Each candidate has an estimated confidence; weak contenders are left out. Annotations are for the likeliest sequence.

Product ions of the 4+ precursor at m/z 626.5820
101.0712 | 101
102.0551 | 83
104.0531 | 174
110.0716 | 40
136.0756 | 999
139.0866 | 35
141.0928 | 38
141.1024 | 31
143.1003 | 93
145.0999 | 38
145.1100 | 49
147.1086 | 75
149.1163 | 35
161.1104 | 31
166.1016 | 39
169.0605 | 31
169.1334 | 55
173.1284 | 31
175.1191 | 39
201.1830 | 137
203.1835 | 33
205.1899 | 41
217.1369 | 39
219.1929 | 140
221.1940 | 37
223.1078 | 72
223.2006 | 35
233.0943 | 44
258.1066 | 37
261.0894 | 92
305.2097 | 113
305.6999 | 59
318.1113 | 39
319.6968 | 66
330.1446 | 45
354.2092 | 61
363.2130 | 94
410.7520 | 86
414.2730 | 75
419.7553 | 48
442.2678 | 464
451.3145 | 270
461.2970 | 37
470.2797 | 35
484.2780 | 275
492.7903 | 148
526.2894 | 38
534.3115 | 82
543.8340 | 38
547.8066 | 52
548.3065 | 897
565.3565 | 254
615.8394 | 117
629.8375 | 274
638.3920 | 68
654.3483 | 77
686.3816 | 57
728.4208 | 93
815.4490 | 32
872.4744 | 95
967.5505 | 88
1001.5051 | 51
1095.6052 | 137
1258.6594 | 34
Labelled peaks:
101.0712  imm. Q
102.0551  imm. E
104.0531  imm. M
110.0716  imm. H
136.0756  imm. Y
233.0943  internal-ME-CO
258.1066  internal-EQ
261.0894  internal-ME
305.2097  tag ion
318.1113  internal-MEG
319.6968  b3 2+
354.2092  b4-H2O 2+
363.2130  b4 2+
410.7520  b5-H2O 2+
414.2730  a1
419.7553  b5 2+
442.2678  b1
451.3145  y1
484.2780  b6 2+
548.3065  b7 2+
565.3565  y2
629.8375  b8 2+
638.3920  b3
686.3816  b9 2+
728.4208  y3
815.4490  y4
872.4744  y5
967.5505  b6
1001.5051  y6
1095.6052  b7
1258.6594  b8
Putative peptide: (itraq8)-HPVSLEQYLMEGSYNK(itraq8)
P(correct): 99%
Modified residues: an iTRAQ 8-plex tag on the N-terminus and an iTRAQ 8-plex tag on K16
Molecular formula: C98[13C]14H175N27[15N]2O33S
Monoisotopic mass: 2502.3038 Da
Mass error: -2.0 ppm
Matched intensity: 74%
Cleavages seen: 14 of 15
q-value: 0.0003

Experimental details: Protein cleavage by trypsin. Acquired on Q Exactive.